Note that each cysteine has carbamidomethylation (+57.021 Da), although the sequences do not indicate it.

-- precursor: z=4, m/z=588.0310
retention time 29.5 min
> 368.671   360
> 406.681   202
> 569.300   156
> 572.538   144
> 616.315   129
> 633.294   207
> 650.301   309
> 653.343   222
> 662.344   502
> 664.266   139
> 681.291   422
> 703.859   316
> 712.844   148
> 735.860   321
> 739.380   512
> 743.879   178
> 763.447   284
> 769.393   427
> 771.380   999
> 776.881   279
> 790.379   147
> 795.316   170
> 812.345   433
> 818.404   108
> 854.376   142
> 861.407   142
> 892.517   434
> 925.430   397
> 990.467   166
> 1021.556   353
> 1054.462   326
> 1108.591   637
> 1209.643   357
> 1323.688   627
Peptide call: KDHGNEMIEKLEAGM[Oxidation]QDM[Oxidation]LK
Confidence: 0.90
Modified residues: oxidation on M15 and oxidation on M18 | Molecular formula: C96H161N27O35S3 | Calculated mass: 2348.0811 Da | Matched intensity: 34% | Bonds covered: 7 of 19 | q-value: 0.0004 | Observed mass: 2348.095 Da
Fragment ions: 812.345 (b7), 769.393 (y13 2+), 681.291 (b6), 925.430 (b8), 1054.462 (b9), 776.881 (b14 2+), 633.294 (y5-NH3), 406.681 (b7 2+), 795.316 (b7-NH3), 990.467 (y9-CH4SO), 712.844 (b12 2+), 790.379 (y7-CH4SO), 854.376 (y7), 664.266 (b6-NH3)
Looks chimeric with: GYAM[Oxidation]NTSEELEFVKK, charge 3, m/z 587.95; its peaks: 892.517 (y7), 1021.556 (y8), 1108.591 (y9), 1209.643 (y10), 1323.688 (y11)

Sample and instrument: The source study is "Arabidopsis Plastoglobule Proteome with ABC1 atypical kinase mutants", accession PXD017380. Source organism: Arabidopsis thaliana. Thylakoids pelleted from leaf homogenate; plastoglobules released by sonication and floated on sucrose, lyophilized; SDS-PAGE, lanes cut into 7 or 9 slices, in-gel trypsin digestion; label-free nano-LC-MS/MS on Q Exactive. Recorded for this sample: strain: Col-0; time: 2.5 weeks growth; medium: soil, 16 hour photoperiod. Enzyme used for proteolysis: trypsin. The instrument was Q Exactive.